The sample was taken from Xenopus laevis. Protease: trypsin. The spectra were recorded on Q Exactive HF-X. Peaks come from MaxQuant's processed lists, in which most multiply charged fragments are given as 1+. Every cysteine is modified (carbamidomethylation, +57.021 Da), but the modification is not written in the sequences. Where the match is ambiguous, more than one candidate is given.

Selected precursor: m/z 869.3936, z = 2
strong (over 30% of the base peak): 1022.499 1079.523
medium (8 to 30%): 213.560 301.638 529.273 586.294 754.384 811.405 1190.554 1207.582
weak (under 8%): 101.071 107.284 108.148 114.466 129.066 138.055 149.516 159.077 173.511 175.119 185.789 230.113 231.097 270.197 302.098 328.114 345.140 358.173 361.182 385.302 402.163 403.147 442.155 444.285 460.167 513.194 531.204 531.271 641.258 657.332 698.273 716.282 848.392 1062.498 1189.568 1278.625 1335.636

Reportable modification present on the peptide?
Negative.

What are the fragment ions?
  101.071 Imm-Q
  129.066 int. GA
  159.077 int. TG
  175.119 y1+
  230.113 int. TGA
  231.097 int. ET
  302.098 b3+
  345.140 int. GETG
  358.173 int. TGAQ
  361.182 y3+
  403.147 b4+
  442.155 b5-H2O+
  460.167 b5+
  513.194 b6-H2O+
  529.273 y5+
  531.204 b6+
  586.294 y6+
  641.258 b7-H2O+
  657.332 y7+
  698.273 b8-H2O+
  716.282 b8+
  754.384 y8+
  811.405 y9+
  1022.499 y11+
  1062.498 y12-NH3+
  1079.523 y12+
  1189.568 y13-H2O+
  1190.554 y13-NH3+
  1207.582 y13+
  1278.625 y14+
  1335.636 y15+

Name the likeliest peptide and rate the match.
DGETGAQGPNGPAGPAGER
Reliability: confident, 99%
Close rivals: n/a

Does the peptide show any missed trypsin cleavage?
It has none.

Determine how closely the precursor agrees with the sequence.
Expected m/z 869.3930; deviation +0.7 ppm.

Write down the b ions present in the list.
b3, b4, b5, b6 and b8.

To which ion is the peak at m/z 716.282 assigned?
m/z 716.282 is identified as b8+, representing the first 8 residues (DGETGAQG), charge 1+.